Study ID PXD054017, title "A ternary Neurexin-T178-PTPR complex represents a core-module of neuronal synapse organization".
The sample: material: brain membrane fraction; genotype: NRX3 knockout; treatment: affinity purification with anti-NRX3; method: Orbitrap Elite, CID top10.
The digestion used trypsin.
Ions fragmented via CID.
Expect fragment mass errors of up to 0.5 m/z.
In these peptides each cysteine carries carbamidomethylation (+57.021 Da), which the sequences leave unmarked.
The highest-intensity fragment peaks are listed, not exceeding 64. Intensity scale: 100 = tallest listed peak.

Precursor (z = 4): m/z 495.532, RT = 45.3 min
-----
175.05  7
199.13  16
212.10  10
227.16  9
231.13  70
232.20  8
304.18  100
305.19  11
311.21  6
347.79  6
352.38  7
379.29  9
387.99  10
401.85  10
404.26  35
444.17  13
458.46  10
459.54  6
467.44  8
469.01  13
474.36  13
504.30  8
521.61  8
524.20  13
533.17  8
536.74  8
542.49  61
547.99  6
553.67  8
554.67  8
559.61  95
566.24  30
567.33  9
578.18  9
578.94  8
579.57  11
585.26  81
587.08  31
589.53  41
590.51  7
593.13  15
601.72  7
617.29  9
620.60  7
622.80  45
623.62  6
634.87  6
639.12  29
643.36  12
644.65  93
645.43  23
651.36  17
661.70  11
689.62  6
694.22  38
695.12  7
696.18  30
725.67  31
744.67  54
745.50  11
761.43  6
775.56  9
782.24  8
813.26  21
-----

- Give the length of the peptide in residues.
  A total of 16 residues.

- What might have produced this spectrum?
  LLKHPNVIQELKFDER
Certainty: high, 99%
Runners-up: none close

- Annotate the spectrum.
  175.05: y1 | 199.13: a2 | 227.16: b2 | 304.18: y2 | 347.79: y5^2+ | 352.38: b6^2+ | 401.85: b7^2+ | 404.26: y6^2+ | 458.46: b8^2+ | 469.01: y7^2+ | 474.36: b4-H2O | 533.17: y8^2+ | 542.49: y13^3+ | 559.61: b14^3+ | 566.24: y4 | 567.33: y4 iso1 | 585.26: y14^3+ | 587.08: b10^2+ | 589.53: y9^2+ | 622.80: y15^3+ | 639.12: y10^2+ | 643.36: b11^2+ | 694.22: y5 | 695.12: y5 iso1 | 696.18: y11^2+ | 744.67: y12^2+ | 813.26: y13^2+

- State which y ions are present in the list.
  y1, y2, y4, y5, y6, y7, y8, y9, y10, y11, y12, y13, y14 and y15.

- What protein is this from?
  Metal transporter CNNM1 (Cnnm1, Q0GA42, Mus musculus), residues 637 to 652; the same sequence is also encoded elsewhere (other genes: 1).

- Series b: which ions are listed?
  b2, b6, b7, b8, b10, b11 and b14.